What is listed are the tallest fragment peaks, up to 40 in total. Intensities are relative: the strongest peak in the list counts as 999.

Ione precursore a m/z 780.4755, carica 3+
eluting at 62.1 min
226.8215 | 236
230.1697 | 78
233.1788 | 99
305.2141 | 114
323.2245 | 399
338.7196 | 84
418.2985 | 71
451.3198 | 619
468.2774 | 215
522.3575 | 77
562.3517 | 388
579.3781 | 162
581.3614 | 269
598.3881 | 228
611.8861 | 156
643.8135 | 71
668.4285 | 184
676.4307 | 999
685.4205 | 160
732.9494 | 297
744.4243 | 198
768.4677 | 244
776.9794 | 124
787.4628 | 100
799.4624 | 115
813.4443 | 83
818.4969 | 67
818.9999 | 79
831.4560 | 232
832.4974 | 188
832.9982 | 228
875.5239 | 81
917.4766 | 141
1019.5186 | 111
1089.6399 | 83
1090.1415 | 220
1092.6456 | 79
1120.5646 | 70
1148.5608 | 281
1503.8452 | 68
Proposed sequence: [TMTpro]-LTK[TMTpro]GDVLEAQPGAK[TMTpro]
Conf.: fairly confident
Cleavages seen: 10 of 13
Ions assigned:
226.8215 | 236 n/a
230.1697 | 78 n/a
233.1788 | 99 n/a
305.2141 | 114 whole tag
323.2245 | 399 n/a
338.7196 | 84 y4^2
418.2985 | 71 b1
451.3198 | 619 y1
468.2774 | 215 n/a
522.3575 | 77 y2
562.3517 | 388 b5^2
579.3781 | 162 y3
581.3614 | 269 n/a
598.3881 | 228 n/a
611.8861 | 156 b6^2
643.8135 | 71 n/a
668.4285 | 184 b7^2
676.4307 | 999 y4
685.4205 | 160 n/a
732.9494 | 297 b8^2
744.4243 | 198 n/a
768.4677 | 244 b9^2
776.9794 | 124 n/a
787.4628 | 100 y5-17
799.4624 | 115 n/a
813.4443 | 83 n/a
818.4969 | 67 n/a
818.9999 | 79 n/a
831.4560 | 232 n/a
832.4974 | 188 b10^2
832.9982 | 228 b10^2 isotope
875.5239 | 81 y6
917.4766 | 141 n/a
1019.5186 | 111 n/a
1089.6399 | 83 n/a
1090.1415 | 220 n/a
1092.6456 | 79 n/a
1120.5646 | 70 n/a
1148.5608 | 281 n/a
1503.8452 | 68 n/a

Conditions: This sample is of Bdellovibrio bacteriovorus HD100 origin. Conditions of this sample: strain: HD100 and K-12 MG1655; material: cell pellet; genotype: wild type; medium: Ca/HEPES buffer. The peptides result from digestion with trypsin. Acquisition was done on Orbitrap Fusion Lumos.